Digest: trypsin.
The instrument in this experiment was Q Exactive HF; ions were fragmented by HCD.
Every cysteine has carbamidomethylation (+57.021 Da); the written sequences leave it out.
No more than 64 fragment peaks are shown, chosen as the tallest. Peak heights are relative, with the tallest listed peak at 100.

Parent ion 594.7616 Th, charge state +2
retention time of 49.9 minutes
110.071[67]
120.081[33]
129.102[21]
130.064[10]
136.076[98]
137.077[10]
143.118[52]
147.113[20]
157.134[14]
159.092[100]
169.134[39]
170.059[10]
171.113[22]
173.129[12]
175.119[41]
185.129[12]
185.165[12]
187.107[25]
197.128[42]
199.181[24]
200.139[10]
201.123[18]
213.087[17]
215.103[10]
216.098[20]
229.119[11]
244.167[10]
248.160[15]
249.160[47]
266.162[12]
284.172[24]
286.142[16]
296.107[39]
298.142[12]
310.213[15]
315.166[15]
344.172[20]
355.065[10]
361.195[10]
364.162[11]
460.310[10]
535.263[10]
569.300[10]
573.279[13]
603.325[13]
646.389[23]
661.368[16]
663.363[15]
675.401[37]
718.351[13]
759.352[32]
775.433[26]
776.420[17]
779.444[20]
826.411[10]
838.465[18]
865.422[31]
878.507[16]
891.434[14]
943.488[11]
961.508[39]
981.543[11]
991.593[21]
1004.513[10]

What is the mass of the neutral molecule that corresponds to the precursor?
M = (m/z − 1.00728) × 2 = 1187.509 Da.

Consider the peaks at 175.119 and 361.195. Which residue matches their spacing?
That is a gap of 186.076, so it matches tryptophan (W) (residue mass 186.079).

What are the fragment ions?
120.081 imm. F; 136.076 imm. Y; 137.077 imm. Y iso1; 159.092 imm. W; 175.119 y1; 296.107 a2; 344.172 y2-NH3; 361.195 y2; 603.325 y4; 718.351 y5; 865.422 y6

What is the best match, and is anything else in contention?
CYFDIEWR, 0.99
Likely co-fragmented peptide: ALLDQLMGTAR (2+), giving 185.129 b2; 535.263 y5; 891.434 y8; 943.488 b9; 1004.513 y9